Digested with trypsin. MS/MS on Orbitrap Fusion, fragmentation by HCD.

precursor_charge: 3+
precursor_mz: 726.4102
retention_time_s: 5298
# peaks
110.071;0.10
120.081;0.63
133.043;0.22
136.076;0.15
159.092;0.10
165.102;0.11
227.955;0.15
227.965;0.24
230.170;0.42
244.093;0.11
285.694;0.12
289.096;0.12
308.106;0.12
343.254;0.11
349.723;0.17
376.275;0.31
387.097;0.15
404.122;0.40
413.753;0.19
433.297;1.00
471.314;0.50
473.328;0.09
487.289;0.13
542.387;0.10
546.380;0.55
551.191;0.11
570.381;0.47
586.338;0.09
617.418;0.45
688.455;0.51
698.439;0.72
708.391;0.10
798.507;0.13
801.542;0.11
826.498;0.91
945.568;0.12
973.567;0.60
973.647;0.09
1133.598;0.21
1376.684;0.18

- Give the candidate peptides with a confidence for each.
  [TMT6plex]-LQVQQFC[Carbamidomethyl]QDLAALGK[TMT6plex]
Confidence: 0.99
Runners-up: n/a

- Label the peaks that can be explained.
  120.081 → imm(F)
133.043 → imm(C(cam))
230.170 → intact tag
244.093 → internal QD
289.096 → internal C[Carbamidomethyl]Q
308.106 → internal FC[Carbamidomethyl]
343.254 → b1
376.275 → y1
404.122 → internal C[Carbamidomethyl]QD
433.297 → y2
471.314 → b2
542.387 → a3
546.380 → y3
551.191 → internal FC[Carbamidomethyl]QD
570.381 → b3
617.418 → y4
688.455 → y5
698.439 → b4
798.507 → a5
801.542 → y6
826.498 → b5
945.568 → a6
973.567 → b6
1133.598 → b7
1376.684 → b9